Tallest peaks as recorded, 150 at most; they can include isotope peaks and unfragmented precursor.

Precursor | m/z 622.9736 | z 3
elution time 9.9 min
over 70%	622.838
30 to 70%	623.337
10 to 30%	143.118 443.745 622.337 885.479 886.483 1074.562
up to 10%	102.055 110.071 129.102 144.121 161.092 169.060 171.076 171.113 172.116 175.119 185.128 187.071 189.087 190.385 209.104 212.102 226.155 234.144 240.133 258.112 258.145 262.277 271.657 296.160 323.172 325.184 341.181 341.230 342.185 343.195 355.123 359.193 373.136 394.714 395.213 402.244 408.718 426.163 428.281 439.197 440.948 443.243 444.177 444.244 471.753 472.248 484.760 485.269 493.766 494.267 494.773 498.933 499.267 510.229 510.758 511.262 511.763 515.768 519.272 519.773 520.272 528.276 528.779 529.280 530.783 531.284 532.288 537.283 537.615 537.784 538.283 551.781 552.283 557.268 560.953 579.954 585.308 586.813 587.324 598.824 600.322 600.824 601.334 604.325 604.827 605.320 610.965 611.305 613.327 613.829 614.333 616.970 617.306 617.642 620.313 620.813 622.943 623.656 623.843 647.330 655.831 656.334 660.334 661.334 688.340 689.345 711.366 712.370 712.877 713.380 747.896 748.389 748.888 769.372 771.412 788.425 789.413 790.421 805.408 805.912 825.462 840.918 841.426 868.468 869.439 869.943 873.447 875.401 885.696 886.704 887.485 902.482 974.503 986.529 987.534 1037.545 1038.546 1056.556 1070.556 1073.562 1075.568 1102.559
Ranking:
1. EGADAIAHGATGKGNDQVR | 99%
Chemical formula: C75H123N27O29
Calculated mass: 1865.8980 Da
Share of listed intensity explained: 15%
Bond coverage: 14 of 18
Order taken from the database: G9-A10, G14-D16, Q17-V18
Peak identities: 175.119 y(1) | 402.244 y(3) | 688.340 y(6) | 408.718 y(7)^2+ | 873.447 y(8) | 974.503 y(9) | 1102.559 y(11) | 551.781 y(11)^2+ | 620.313 y(12)^2+ | 655.831 y(13)^2+ | 712.370 y(14)^2+ | 747.896 y(15)^2+ | 805.408 y(16)^2+ | 840.918 y(17)^2+ | 560.953 y(17)^3+ | 869.439 y(18)^2+ | 187.071 b(2) | 258.112 b(3) | 373.136 b(4) | 444.177 b(5) | 647.330 y(13)-17^2+ | 169.060 b(2)-18 | 355.123 b(4)-18 | 426.163 b(5)-18 | 875.401 b(10)-18 | 102.055 a(1) | 616.970 precursor-18^3+ | 110.071 H immonium | 552.283 y(11)^2+ 13C | 617.306 precursor-18^3+ 13C | 617.642 precursor-18^3+ 13C2 | 620.813 y(12)^2+ 13C | 656.334 y(13)^2+ 13C | 689.345 y(6) 13C | 712.877 y(14)^2+ 13C | 805.912 y(16)^2+ 13C | 841.426 y(17)^2+ 13C | 869.943 y(18)^2+ 13C
Probably co-isolated: AVSTPKENIER (2+), giving 171.113 b(2) | 258.145 b(3) | 359.193 b(4) | 531.284 y(4) | 660.334 y(5) | 713.380 b(7) | 788.425 y(6) | 885.479 y(7) | 986.529 y(8) | 1073.562 y(9)

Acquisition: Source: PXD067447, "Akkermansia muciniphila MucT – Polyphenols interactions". The sample was obtained from Akkermansia muciniphila ATCC BAA-835. Sample conditions: strain: MucT (ATCC BAA-835); material: cells; medium: basal medium; treatment: vehicle control; time: 12 h. Protease for the digest: trypsin. The peptide ions were fragmented by HCD; the mass spectrometer was Orbitrap Exploris 480.